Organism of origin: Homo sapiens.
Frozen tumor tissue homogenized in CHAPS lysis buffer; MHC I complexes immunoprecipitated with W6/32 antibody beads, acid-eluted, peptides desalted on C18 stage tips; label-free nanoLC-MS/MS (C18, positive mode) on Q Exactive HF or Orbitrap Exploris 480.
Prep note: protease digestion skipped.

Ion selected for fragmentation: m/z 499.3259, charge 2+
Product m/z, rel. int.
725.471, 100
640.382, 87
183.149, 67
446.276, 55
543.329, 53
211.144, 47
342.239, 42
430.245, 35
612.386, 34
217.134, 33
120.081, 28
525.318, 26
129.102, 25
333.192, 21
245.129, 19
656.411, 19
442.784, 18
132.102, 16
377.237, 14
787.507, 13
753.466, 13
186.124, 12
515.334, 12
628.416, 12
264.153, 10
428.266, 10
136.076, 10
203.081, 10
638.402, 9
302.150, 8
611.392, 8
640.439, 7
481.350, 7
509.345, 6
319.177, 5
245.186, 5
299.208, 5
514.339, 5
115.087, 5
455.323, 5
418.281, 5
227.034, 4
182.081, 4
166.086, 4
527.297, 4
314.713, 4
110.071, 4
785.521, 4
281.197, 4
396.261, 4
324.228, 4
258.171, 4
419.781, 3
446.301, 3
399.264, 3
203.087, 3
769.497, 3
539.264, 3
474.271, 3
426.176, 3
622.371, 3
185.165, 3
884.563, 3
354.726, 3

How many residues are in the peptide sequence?
Peptide length = 9 residues.

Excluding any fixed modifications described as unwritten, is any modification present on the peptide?
No, none.

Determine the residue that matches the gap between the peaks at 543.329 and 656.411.
Observed difference: 113.082. Matching residue: leucine or isoleucine (L/I). Residue mass: 113.084.

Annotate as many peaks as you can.
ion	m/z
y1 +L	132.102
y2 +I	245.186
y3 +P	342.239
y4 +I	455.323
y6 +GK	640.439
y7 +F	787.507
y8 +P	884.563
y8^2+	442.784
b2 +LP	211.144
b5 +FGK	543.329
b6 +I	656.411
b7 +P	753.466
b7^2+	377.237
y3-H2O	324.228
b5-H2O	525.318
b6-H2O	638.402
a2	183.149
a5	515.334
a6	628.416
a7	725.471
int GKI	299.208
int PFG	302.150
int FGK	333.192
int GKIP	396.261
int PFGK	430.245
int FGKI	446.276
int PFGKIP	640.382
imm(F)	120.081

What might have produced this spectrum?
LPFGKIPIL, probability 99%